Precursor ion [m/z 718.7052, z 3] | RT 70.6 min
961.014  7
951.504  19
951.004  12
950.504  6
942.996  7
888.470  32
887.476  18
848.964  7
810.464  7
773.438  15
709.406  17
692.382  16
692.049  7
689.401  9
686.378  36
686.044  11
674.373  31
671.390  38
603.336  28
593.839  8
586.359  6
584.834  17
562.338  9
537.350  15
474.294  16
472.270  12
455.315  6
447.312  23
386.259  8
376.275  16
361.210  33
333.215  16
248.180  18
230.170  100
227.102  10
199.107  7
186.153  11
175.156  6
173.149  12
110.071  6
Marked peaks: 361.21: b1 | 474.29: b2 | 603.34: b3 | 674.37: b4 | 773.44: b5 | 888.47: b6 | 671.39: y4-H3PO4 | 584.83: y8-H3PO4++ | 333.22: a1 | 686.04: parent-H3PO4+++ | 230.17: whole tag
Matches:
  (+229.16)-MIEAVDNNLRPK(+229.16)S(+79.97)E, very high, 99%
PTMs: a TMT 6/10/11-plex tag on the N-terminus, a TMT 6/10/11-plex tag on K12 and phosphorylation on S13
Formula: C83[13C]8H155N22[15N]2O31PS
Monoisotopic mass: 2153.0958 Da
Mass error: -0.9 ppm
Explained intensity: 50%
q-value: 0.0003
Protein: Anoctamin-6 (ANO6, Q4KMQ2)
Protein positions: 897-910

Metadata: The sample under study is from Homo sapiens. Recorded for this sample: strain: HuCCT1; material: biliary tract cancer cells; extract: IMAC phosphopeptide enrichment. The protein sample was treated with trypsin for digestion. Note that the instrument was Q Exactive.